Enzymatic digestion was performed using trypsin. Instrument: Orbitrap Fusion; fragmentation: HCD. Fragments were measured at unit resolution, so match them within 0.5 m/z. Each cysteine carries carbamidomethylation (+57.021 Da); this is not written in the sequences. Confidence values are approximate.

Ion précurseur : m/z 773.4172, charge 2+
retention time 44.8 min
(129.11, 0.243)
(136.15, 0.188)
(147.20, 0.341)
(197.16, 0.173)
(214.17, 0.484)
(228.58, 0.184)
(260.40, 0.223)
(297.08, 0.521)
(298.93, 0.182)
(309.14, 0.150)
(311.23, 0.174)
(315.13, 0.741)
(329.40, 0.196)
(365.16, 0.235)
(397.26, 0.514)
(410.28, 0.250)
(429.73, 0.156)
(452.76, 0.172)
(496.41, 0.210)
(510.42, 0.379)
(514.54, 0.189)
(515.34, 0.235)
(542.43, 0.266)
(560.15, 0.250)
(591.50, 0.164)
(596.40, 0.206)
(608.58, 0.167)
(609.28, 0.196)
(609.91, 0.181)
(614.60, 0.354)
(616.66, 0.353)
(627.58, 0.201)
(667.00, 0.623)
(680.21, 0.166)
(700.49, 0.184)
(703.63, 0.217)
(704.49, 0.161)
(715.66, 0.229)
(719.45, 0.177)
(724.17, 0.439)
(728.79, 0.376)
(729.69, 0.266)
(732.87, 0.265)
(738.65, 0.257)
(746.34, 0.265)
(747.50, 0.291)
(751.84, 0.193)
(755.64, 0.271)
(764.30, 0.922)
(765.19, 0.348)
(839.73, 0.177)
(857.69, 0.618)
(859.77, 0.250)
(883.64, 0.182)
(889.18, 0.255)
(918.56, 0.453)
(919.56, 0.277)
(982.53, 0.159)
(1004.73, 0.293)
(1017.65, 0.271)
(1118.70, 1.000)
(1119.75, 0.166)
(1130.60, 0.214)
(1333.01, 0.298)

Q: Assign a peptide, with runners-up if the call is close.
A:
* VNTINFENPEKIK, 99%

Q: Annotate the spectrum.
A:
147.20: y1+
260.40: y2+
614.60: y5+
728.79: y6+
365.16: y6++
857.69: y7+
429.73: y7++
1004.73: y8+
1118.70: y9+
560.15: y9++
616.66: y10++
1333.01: y11+
667.00: y11++
724.17: y12++
214.17: b2+
315.13: b3+
542.43: b5+
129.11: y1-H2O+
197.16: b2-NH3+
410.28: b4-H2O+
514.54: a5+
764.30: parent-H2O++
1119.75: y9+ iso1

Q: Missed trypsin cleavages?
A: Yes, 1: after K11.

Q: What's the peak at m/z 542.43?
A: Ion: b5+. m/z: 542.43. Corresponds to the first 5 residues (VNTIN), charge 1+.

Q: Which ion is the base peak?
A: It is y9+ at m/z 1118.70: the last 9 residues (NFENPEKIK), charge 1+.